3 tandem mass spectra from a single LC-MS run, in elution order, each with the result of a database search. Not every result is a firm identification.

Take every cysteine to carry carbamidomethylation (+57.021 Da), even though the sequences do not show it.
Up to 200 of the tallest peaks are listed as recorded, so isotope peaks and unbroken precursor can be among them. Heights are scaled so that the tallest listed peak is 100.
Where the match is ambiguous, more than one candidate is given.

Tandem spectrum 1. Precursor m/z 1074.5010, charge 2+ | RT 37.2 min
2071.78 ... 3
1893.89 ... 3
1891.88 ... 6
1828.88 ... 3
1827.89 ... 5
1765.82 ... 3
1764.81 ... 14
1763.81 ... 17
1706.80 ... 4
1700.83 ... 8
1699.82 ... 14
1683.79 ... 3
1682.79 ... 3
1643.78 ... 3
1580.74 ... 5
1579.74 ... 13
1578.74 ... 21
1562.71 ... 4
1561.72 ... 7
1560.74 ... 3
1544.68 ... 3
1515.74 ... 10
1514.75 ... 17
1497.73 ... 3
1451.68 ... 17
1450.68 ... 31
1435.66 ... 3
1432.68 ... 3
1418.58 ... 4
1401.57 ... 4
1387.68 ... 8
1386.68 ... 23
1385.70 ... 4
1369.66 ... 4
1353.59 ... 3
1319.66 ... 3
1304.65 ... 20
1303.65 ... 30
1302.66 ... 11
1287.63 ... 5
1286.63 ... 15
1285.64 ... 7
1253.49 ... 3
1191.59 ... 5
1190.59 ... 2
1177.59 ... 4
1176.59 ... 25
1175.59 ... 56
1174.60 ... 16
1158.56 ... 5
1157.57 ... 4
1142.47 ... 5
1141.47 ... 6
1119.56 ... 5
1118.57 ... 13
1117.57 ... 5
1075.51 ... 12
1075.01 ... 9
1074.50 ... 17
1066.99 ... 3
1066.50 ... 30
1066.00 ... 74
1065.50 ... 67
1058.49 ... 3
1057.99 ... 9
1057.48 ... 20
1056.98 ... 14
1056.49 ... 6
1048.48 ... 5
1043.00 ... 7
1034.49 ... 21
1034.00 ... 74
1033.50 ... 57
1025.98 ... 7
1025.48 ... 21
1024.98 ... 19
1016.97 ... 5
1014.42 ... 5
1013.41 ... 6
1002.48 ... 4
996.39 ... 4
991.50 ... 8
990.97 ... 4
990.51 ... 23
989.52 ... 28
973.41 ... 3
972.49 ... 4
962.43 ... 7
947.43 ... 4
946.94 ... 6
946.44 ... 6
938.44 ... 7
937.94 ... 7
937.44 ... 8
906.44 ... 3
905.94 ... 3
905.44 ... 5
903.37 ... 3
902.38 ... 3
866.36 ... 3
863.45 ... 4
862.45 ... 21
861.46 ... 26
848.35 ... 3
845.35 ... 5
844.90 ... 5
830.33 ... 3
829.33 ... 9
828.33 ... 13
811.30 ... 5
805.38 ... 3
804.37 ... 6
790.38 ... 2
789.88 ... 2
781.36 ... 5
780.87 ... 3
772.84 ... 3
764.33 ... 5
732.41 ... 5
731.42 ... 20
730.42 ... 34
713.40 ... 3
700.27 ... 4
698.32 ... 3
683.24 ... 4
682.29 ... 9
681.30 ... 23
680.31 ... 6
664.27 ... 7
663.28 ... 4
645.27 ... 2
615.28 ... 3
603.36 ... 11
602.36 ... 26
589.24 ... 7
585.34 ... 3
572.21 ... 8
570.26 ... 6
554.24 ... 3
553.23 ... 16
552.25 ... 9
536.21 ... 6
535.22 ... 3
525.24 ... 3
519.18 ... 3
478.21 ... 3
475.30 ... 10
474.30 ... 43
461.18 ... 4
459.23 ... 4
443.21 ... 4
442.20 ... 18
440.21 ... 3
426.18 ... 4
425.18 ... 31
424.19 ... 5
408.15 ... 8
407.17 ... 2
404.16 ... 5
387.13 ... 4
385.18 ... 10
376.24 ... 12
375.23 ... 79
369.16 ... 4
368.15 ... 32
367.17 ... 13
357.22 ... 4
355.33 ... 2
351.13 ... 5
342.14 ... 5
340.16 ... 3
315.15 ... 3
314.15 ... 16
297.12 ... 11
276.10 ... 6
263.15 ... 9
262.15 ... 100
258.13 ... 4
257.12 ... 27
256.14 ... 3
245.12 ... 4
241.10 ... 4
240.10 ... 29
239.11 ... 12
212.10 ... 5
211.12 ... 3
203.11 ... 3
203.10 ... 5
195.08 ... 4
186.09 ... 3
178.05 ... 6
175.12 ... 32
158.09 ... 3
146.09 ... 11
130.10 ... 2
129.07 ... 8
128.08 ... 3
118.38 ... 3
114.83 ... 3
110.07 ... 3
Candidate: QQQGQQM[Oxidation]QGQ[Deamidated]QMQQVISR (95%)
Monoisotopic mass: 2146.9848 Da
Error: +1.2 ppm
What each peak is: 158.09 = y1-NH3, 175.12 = y1, 186.09 = internal QG, 239.11 = b2-H2O, 240.10 = b2-NH3, 241.10 = b2-NH3 13C, 245.12 = y2-NH3, 257.12 = b2, 258.13 = b2 13C, 262.15 = y2, 263.15 = y2 13C, 276.10 = internal QM[Oxidation], 314.15 = internal QQG, 315.15 = internal QQG 13C, 357.22 = y3-H2O, 367.17 = b3-H2O, 368.15 = b3-NH3, 369.16 = b3-NH3 13C, 375.23 = y3, 376.24 = y3 13C, 385.18 = b3, 404.16 = internal QQM[Oxidation], 424.19 = b4-H2O, 425.18 = b4-NH3, 426.18 = b4-NH3 13C, 442.20 = b4, 443.21 = b4 13C, 461.18 = internal GQQM[Oxidation], 474.30 = y4, 475.30 = y4 13C, 552.25 = b5-H2O, 553.23 = b5-NH3, 554.24 = b5-NH3 13C, 570.26 = b5, 585.34 = y5-NH3, 602.36 = y5, 603.36 = y5 13C, 680.31 = b6-H2O, 681.30 = b6-NH3, 682.29 = b6-NH3 13C, 698.32 = b6, 713.40 = y6-NH3, 730.42 = y6, 731.42 = y6 13C, 732.41 = y6 13C2, 780.87 = y13-H2O(2+), 781.36 = y13-NH3(2+), 828.33 = b7-NH3, 829.33 = b7-NH3 13C, 844.90 = y14-H2O(2+), 845.35 = b7, 861.46 = y7, 937.44 = y16-H2O(2+), 937.94 = y16-H2O(2+) 13C, 938.44 = y16-H2O(2+) 13C2, 946.44 = y16(2+), 946.94 = y16(2+) 13C, 972.49 = y8-NH3, 973.41 = b8, 989.52 = y8, 990.51 = y8 13C, 1013.41 = b9-NH3, 1014.42 = b9-NH3 13C, 1065.50 = p-H2O(2+), 1066.00 = p-H2O(2+) 13C, 1066.50 = p-H2O(2+) 13C2, 1066.99 = p-H2O(2+) 13C3, 1074.50 = p(2+), 1075.01 = p(2+) 13C, 1075.51 = p(2+) 13C2, 1118.57 = y9, 1141.47 = b10-H2O, 1142.47 = b10-H2O 13C, 1157.57 = y10-H2O, 1158.56 = y10-NH3, 1175.59 = y10, 1176.59 = y10 13C, 1177.59 = y10 13C2, 1285.64 = y11-H2O, 1286.63 = y11-NH3, 1287.63 = y11-NH3 13C, 1303.65 = y11, 1304.65 = y11 13C, 1386.68 = y12-CH4SO, 1387.68 = y12-CH4SO 13C, 1418.58 = b12, 1450.68 = y12, 1451.68 = y12 13C, 1560.74 = y13-H2O, 1561.72 = y13-NH3, 1562.71 = y13-NH3 13C, 1578.74 = y13, 1579.74 = y13 13C, 1580.74 = y13 13C2, 1699.82 = y15-CH4SO, 1700.83 = y15-CH4SO 13C, 1706.80 = y14, 1763.81 = y15, 1764.81 = y15 13C, 1765.82 = y15 13C2, 1827.89 = y16-CH4SO, 1828.88 = y16-CH4SO 13C, 1891.88 = y16

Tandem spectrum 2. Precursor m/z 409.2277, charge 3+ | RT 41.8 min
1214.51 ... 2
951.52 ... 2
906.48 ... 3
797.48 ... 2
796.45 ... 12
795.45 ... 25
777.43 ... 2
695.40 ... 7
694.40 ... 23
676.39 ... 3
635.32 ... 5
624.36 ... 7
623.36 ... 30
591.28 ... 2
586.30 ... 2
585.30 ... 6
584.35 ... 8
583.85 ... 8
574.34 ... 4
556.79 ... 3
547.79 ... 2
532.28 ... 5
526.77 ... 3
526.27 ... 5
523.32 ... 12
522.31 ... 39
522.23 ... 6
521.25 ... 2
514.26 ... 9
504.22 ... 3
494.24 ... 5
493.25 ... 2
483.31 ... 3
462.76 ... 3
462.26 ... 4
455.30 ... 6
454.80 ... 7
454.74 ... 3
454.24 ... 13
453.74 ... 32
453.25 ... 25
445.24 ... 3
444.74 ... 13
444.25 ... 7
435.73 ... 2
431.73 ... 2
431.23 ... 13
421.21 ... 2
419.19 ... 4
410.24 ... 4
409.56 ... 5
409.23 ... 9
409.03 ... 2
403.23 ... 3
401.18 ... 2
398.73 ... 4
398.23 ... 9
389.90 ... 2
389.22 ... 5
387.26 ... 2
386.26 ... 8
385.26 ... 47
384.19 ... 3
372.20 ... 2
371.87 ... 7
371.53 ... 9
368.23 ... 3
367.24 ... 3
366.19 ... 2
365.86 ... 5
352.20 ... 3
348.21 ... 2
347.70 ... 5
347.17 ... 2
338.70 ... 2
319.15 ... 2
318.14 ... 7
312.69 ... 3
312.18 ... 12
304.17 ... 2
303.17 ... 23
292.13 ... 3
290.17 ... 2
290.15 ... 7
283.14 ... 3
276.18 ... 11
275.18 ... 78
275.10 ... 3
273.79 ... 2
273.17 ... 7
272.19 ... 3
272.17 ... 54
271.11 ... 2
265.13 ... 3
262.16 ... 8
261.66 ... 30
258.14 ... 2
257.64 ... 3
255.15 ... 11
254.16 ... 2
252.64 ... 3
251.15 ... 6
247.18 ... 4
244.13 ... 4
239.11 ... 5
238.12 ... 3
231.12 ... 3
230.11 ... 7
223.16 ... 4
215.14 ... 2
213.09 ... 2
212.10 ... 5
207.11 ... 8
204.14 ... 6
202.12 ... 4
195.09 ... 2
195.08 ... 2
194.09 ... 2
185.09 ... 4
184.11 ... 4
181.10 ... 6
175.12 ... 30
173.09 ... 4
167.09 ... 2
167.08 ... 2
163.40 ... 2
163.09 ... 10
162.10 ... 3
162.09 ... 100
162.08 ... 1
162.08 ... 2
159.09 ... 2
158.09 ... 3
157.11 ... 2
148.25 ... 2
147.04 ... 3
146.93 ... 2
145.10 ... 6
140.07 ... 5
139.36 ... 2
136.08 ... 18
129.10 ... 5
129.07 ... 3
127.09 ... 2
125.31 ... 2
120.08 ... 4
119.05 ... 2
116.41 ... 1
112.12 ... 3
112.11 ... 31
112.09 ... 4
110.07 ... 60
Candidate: [Delta:H(2)C(2)]-IYQTATHLPR (85%)
Monoisotopic mass: 1224.6615 Da
Error: -0.2 ppm
What each peak is: 110.07 = immonium H, 112.09 = immonium R-NH3, 112.11 = a1, 136.08 = immonium Y, 145.10 = internal TA-CO, 157.11 = y1-H2O, 158.09 = y1-NH3, 173.09 = internal TA, 175.12 = y1, 202.12 = internal QT-CO, 212.10 = internal QT-H2O, 223.16 = internal HL-CO, 230.11 = internal QT, 239.11 = internal TH, 251.15 = internal HL, 254.16 = y2-H2O, 255.15 = y2-NH3, 261.66 = y4(2+), 262.16 = y4(2+) 13C, 272.17 = y2, 273.17 = y2 13C, 275.18 = a2, 276.18 = a2 13C, 292.13 = internal YQ, 303.17 = b2, 304.17 = b2 13C, 312.18 = y5(2+), 312.69 = y5(2+) 13C, 338.70 = y6-H2O(2+), 347.70 = y6(2+), 348.21 = internal HLP, 352.20 = internal THL, 367.24 = y3-H2O, 368.23 = y3-NH3, 385.26 = y3, 386.26 = y3 13C, 387.26 = y3 13C2, 389.22 = y7-H2O(2+), 398.23 = y7(2+), 398.73 = y7(2+) 13C, 409.23 = p(3+), 409.56 = p(3+) 13C, 421.21 = b7(2+), 431.23 = b3, 453.25 = y8-H2O(2+), 453.74 = y8-NH3(2+), 454.24 = y8-NH3(2+) 13C, 454.74 = y8-NH3(2+) 13C2, 462.26 = y8(2+), 462.76 = y8(2+) 13C, 514.26 = b4-H2O, 522.31 = y4, 523.32 = y4 13C, 532.28 = b4, 585.30 = b5-H2O, 586.30 = b5-H2O 13C, 623.36 = y5, 624.36 = y5 13C, 676.39 = y6-H2O, 694.40 = y6, 695.40 = y6 13C, 777.43 = y7-H2O, 795.45 = y7, 796.45 = y7 13C, 906.48 = y8-NH3

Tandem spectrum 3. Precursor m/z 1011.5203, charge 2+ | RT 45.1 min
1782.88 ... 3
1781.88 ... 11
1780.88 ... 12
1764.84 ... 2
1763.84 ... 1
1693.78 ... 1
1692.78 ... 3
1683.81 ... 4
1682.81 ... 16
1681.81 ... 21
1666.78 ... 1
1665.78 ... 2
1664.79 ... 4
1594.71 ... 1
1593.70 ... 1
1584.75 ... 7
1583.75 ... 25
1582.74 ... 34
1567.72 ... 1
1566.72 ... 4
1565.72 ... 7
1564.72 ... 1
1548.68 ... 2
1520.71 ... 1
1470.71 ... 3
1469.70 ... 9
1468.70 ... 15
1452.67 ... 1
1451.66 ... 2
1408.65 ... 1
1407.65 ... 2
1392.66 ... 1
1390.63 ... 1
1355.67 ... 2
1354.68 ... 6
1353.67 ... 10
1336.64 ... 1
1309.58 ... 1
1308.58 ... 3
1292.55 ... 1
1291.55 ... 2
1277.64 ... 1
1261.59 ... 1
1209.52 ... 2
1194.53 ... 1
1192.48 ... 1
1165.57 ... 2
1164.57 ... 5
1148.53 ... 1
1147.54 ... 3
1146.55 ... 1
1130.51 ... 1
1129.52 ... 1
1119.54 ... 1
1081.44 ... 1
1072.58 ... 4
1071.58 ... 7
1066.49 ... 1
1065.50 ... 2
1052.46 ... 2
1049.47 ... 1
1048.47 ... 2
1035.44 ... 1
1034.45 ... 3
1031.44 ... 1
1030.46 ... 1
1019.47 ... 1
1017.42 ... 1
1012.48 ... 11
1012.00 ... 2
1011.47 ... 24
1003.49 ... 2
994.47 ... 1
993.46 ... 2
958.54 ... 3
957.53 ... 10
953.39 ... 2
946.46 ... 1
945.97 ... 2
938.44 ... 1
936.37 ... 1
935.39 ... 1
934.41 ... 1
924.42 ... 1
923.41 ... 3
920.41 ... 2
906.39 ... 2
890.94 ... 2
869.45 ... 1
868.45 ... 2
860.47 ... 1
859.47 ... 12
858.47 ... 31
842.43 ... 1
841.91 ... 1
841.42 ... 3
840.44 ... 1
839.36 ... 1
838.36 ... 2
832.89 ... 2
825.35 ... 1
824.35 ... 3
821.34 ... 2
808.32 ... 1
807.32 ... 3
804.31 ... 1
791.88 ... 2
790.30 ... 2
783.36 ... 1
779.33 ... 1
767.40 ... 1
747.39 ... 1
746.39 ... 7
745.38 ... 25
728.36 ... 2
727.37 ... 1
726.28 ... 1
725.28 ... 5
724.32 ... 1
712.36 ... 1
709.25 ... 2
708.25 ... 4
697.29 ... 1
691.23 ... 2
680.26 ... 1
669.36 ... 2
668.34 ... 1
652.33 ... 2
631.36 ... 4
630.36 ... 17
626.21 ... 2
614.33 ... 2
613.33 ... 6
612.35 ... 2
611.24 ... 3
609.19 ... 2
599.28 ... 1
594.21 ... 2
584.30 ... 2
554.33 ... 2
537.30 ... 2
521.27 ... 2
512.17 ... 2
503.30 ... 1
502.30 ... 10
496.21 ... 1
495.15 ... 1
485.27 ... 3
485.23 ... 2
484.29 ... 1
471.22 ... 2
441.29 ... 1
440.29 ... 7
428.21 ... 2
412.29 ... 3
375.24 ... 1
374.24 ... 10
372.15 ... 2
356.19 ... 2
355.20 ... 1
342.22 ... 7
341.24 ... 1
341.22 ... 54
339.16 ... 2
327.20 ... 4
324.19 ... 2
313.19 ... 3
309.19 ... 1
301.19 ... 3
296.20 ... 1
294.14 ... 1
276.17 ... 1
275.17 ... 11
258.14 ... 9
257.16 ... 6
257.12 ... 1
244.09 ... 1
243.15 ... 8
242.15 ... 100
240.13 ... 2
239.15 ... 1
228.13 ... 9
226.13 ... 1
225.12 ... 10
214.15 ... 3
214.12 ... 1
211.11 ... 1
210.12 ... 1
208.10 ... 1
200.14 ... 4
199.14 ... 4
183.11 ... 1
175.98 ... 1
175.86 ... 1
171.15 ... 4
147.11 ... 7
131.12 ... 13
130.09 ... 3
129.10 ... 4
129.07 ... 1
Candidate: IQVVNDN[Ammonia-loss]GQNVLDQQVQK (45%); else IQVVNDNGQ[Ammonia-loss]NVLDQQVQK (25%)
Too few site-determining ions to place the modification firmly.
What each peak is (first sequence): 129.10 = y1-H2O, 130.09 = y1-NH3, 147.11 = y1, 171.15 = internal VV-CO, 199.14 = internal VV, 200.14 = internal QV-CO, 214.12 = internal VN, 214.15 = a2, 225.12 = b2-NH3, 226.13 = b2-NH3 13C, 228.13 = internal QV, 242.15 = b2, 243.15 = b2 13C, 244.09 = internal DQ, 257.12 = internal QQ, 257.16 = y2-H2O, 258.14 = y2-NH3, 275.17 = y2, 276.17 = y2 13C, 313.19 = internal VVN, 324.19 = b3-NH3, 327.20 = internal QVV, 341.22 = b3, 342.22 = b3 13C, 356.19 = internal QQV, 372.15 = internal DQQ, 374.24 = y3, 375.24 = y3 13C, 412.29 = a4, 428.21 = internal VVND, 440.29 = b4, 441.29 = b4 13C, 471.22 = internal DQQV, 484.29 = y4-H2O, 485.23 = internal LDQQ, 485.27 = y4-NH3, 502.30 = y4, 503.30 = y4 13C, 537.30 = b5-NH3, 554.33 = b5, 613.33 = y5-NH3, 614.33 = y5-NH3 13C, 630.36 = y5, 631.36 = y5 13C, 652.33 = b6-NH3, 668.34 = y12-H2O(2+), 669.36 = b6, 727.37 = y6-H2O, 728.36 = y6-NH3, 745.38 = y6, 746.39 = y6 13C, 747.39 = y6 13C2, 783.36 = y14-NH3(2+), 791.88 = y14(2+), 832.89 = y15-NH3(2+), 858.47 = y7, 859.47 = y7 13C, 860.47 = y7 13C2, 890.94 = y16(2+), 945.97 = y17-H2O(2+), 946.46 = y17-NH3(2+), 957.53 = y8, 958.54 = y8 13C, 1048.47 = b10-NH3, 1049.47 = b10-NH3 13C, 1065.50 = b10, 1066.49 = b10 13C, 1071.58 = y9, 1072.58 = y9 13C, 1146.55 = b11-H2O, 1147.54 = b11-NH3, 1164.57 = b11, 1165.57 = b11 13C, 1277.64 = b12, 1336.64 = y12-NH3, 1353.67 = y12, 1354.68 = y12 13C, 1355.67 = y12 13C2, 1392.66 = b13, 1451.66 = y13-NH3, 1452.67 = y13-NH3 13C, 1468.70 = y13, 1469.70 = y13 13C, 1470.71 = y13 13C2, 1564.72 = y14-H2O, 1565.72 = y14-NH3, 1566.72 = y14-NH3 13C, 1567.72 = y14-NH3 13C2, 1582.74 = y14, 1583.75 = y14 13C, 1584.75 = y14 13C2, 1664.79 = y15-NH3, 1665.78 = y15-NH3 13C, 1666.78 = y15-NH3 13C2, 1681.81 = y15, 1682.81 = y15 13C, 1683.81 = y15 13C2, 1763.84 = y16-NH3, 1764.84 = y16-NH3 13C, 1780.88 = y16, 1781.88 = y16 13C, 1782.88 = y16 13C2

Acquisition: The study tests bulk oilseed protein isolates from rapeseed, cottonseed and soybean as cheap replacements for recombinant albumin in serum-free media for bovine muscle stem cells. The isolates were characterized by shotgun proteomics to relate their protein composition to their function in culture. The sample: organism: Brassica napus; material: rapeseed protein isolate; extract: alkaline extraction, acid precipitation, soluble at pH 7.2, ultrafiltration 3 kDa. Cleavage enzyme: trypsin. Instrument: Orbitrap Exploris 480 (fragmentation by HCD).